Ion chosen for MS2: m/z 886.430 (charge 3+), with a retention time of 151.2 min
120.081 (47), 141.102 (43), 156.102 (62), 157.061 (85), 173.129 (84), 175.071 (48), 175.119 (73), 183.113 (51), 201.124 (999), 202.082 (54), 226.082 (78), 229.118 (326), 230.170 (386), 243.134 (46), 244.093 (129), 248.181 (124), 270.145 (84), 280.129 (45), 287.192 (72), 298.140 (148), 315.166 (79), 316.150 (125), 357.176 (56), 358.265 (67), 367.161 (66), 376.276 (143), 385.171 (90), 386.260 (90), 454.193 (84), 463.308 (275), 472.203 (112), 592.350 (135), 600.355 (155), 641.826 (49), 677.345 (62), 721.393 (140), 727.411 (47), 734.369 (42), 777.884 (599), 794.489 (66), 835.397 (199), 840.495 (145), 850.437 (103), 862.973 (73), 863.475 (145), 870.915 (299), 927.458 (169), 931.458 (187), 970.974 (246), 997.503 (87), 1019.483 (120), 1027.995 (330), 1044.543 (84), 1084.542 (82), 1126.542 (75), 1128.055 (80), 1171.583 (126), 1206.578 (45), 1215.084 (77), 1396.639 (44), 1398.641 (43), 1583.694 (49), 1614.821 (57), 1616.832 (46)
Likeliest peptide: DISSSLNSLADSNAREFEEESK[TMT6plex]
Conf.: 0.99
Runners-up: n/a
Mods: a TMT 6/10/11-plex tag on K22
Explained intensity: 71%
Bond coverage: 20 of 21
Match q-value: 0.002
Protein's organism: Homo sapiens
Precursor neutral mass: 2656.268 Da
Order not fixed by the main ion series: D1-I2
Annotation:
120.081 47 immonium F
141.102 43 unknown
156.102 62 unknown
157.061 85 internal SS-H2O
173.129 84 unknown
175.071 48 internal SS
175.119 73 unknown
183.113 51 unknown
201.124 999 a2+
202.082 54 internal NS
226.082 78 unknown
229.118 326 b2+
230.170 386 tag ion
243.134 46 unknown
244.093 129 unknown
248.181 124 unknown
270.145 84 unknown
280.129 45 unknown
287.192 72 unknown
298.140 148 b3-H2O+
315.166 79 internal SLN
316.150 125 b3+
357.176 56 unknown
358.265 67 y1-H2O+
367.161 66 unknown
376.276 143 y1+
385.171 90 b4-H2O+
386.260 90 unknown
454.193 84 unknown
463.308 275 y2+
472.203 112 b5-H2O+
592.350 135 y3+
600.355 155 unknown
641.826 49 y8++
677.345 62 y9++
721.393 140 y4+
727.411 47 unknown
734.369 42 y10++
777.884 599 y11++
794.489 66 unknown
835.397 199 y12++
840.495 145 unknown
850.437 103 y5+
862.973 73 unknown
863.475 145 unknown
870.915 299 y13++
927.458 169 y14++
931.458 187 unknown
970.974 246 y15++
997.503 87 y6+
1019.483 120 y16-NH3++
1027.995 330 y16++
1044.543 84 unknown
1084.542 82 y17++
1126.542 75 y7+
1128.055 80 y18++
1171.583 126 unknown
1206.578 45 y20-NH3++
1215.084 77 y20++
1396.639 44 unknown
1398.641 43 unknown
1583.694 49 unknown
1614.821 57 unknown
1616.832 46 unknown

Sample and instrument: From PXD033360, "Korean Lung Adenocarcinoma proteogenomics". The sample derives from Homo sapiens. Experimental condition: material: lung tissue; clinical group: never-smoker lung adenocarcinoma without EGFR or ALK alteration; extract: tryptic peptides, high-pH reversed-phase fraction, global proteome; fraction: 6. Enzyme: trypsin. Fragmentation by HCD; spectra measured on Q Exactive.